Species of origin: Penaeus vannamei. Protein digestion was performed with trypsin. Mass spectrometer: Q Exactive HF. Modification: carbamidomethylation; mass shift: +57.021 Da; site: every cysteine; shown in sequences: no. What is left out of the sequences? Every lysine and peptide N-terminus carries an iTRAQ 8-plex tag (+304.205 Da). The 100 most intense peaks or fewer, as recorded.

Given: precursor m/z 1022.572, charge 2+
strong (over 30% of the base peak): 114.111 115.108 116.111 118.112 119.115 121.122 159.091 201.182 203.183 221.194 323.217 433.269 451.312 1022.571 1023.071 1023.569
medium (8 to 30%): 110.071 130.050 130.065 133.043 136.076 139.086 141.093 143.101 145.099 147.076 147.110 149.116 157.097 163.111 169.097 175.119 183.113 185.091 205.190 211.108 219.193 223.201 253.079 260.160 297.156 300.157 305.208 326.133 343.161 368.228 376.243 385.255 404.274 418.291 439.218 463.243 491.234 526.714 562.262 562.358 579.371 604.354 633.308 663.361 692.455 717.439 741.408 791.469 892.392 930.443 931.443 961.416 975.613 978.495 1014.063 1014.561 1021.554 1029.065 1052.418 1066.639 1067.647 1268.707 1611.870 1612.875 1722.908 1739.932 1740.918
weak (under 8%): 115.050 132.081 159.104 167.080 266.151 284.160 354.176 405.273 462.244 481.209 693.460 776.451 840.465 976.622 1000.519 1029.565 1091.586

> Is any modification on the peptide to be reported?
None to report.

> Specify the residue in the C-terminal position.
R, that is, arginine.

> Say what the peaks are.
175.119 y1 +R, 385.255 y3 +PL, 741.408 y6 +NNQ, 840.465 y7 +V, 1066.639 y9 +LL, 1268.707 y11 +SD, 1611.870 y14 +TEL, 433.269 b1 +Q, 663.361 b3 +TE, 776.451 b4 +L, 978.495 b6 +SD, 1091.586 b7 +L, 368.228 y3-NH3, 1739.932 b13-NH3, 405.273 a1, 1014.063 precursor-NH3^2, 1022.571 precursor^2, 114.111 reporter ion, 115.108 reporter ion, 116.111 reporter ion, 118.112 reporter ion, 119.115 reporter ion, 121.122 reporter ion, 1014.561 precursor-NH3^2 isotope, 1023.071 precursor^2 isotope, 1023.569 precursor^2 2nd isotope, 1067.647 y9 isotope, 1612.875 y14 isotope

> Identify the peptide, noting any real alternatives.
QTELSDLLVNNQPLR, confident

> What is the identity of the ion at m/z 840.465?
m/z 840.465 is y7: the last 7 residues (VNNQPLR), charge 1+.

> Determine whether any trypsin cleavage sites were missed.
No missed sites.

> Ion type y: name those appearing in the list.
y1, y3, y6, y7, y9, y11 and y14.

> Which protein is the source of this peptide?
BSD domain-containing protein 1 (C7M84_023506, A0A423U3M4), residues 137 to 151.